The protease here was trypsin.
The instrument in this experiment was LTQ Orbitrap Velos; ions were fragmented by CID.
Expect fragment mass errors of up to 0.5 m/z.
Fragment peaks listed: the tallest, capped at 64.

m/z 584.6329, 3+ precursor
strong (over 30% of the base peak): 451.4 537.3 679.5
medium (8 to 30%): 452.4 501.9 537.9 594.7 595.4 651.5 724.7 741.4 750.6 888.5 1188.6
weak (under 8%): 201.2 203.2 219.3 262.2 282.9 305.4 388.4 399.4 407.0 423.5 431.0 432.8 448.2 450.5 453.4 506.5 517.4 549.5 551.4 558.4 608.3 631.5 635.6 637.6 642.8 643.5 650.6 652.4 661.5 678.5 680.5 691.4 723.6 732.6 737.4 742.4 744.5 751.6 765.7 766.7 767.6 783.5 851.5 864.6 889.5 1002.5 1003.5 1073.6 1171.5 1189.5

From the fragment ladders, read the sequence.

A precursor at m/z 584.6329 with charge 3+ means a neutral mass of 1750.877 Da.

y ions read from the C-terminal end; the starting point is water plus a proton (19.018):
y1 451.4: +432.4 = K(+304.21)
y3 679.5: +228.1 = a gap that could be D + L/I, or E + V, or M + P, or N + N
y4 750.6: +71.1 = A
y5 864.6: +114.0 = N
Final y -> MH+: 887.3 = an unread stretch

b ladder as read from the N-terminus, with a proton (1.007) as the base:
b(n) 741.4: +740.4 = an unread stretch
b(n) 888.5: +147.1 = F
b(n) 1002.5: +114.0 = N
b(n) 1073.6: +71.1 = A
b(n) 1188.6: +115.0 = D
Going from the last b ion to the whole peptide (MH+ minus water): 545.3 = a gap that could be K(+304.21) + L/I

From b 1188.6, y 451.4 and the neutral mass: 112.9 = L/I

These singly charged ions give only part of the sequence: {740.4}FNADLK[iTRAQ8plex]. Mass does not tell L from I, so L stands for either.

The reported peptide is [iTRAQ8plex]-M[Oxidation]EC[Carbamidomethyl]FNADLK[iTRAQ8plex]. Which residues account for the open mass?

The gap of 740.4 is [iTRAQ8plex]-M[Oxidation]EC[Carbamidomethyl], calculated 740.314.
The peptide's calculated mass is 1750.884 Da.

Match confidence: near certain, 99%
Peaks accounted for: y1 = 451.4, b6^2 = 537.3, y3 = 679.5, b7^2 = 594.7, b8^2 = 651.5, b5^2 = 501.9, b7 = 1188.6, b3 = 741.4, y4 = 750.6, b4 = 888.5, y3 iso1 = 680.5, b7 iso1 = 1189.5, y3-H2O = 661.5, b5 = 1002.5, y5 = 864.6, b3 iso1 = 742.4, b4 iso1 = 889.5, y4-H2O = 732.6, y4 iso1 = 751.6, y6^2 = 506.5, b5 iso1 = 1003.5, b6 = 1073.6